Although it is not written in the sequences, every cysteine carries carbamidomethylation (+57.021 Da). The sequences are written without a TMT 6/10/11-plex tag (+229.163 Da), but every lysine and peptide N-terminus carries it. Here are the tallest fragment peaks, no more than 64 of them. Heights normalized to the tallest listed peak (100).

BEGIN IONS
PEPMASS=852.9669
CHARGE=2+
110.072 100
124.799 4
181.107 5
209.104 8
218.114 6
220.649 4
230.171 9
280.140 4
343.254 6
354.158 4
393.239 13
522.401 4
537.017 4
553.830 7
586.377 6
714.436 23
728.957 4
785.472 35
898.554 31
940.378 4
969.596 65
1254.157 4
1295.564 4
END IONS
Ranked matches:
  ITAAQALAHAYFAQ (0.99)
Modified residues: only the fixed ones
Elemental formula: C76[13C]4H122N19[15N]O21
Mass error: -0.3 ppm
Intensity explained: 86%
Cleavages seen: 8 of 13
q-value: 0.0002
Source protein: Mitogen-activated protein kinase 14 (MAPK14, Q16539)
Protein's organism: Homo sapiens
Measured neutral mass: 1703.919 Da
Specificity: one end was not made by the enzyme
Residues the ladder does not order: T2-A4, A10-F12, A13-Q14
Labelled peaks:
imm H	110.072
internal AH-CO	181.107
internal AH	209.104
y2	218.114
intact tag	230.171
internal AHA	280.140
b1	343.254
b9^2	553.830
b4	586.377
b5	714.436
b6	785.472
b7	898.554
b8	969.596

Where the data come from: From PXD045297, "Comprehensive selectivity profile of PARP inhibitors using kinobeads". organism=Homo sapiens. Sample details: material: lysate mix of HEK293, K-562, HepG2 cells and placenta; method: kinobeads pull-down, TMT labelled. Enzyme used for proteolysis: trypsin.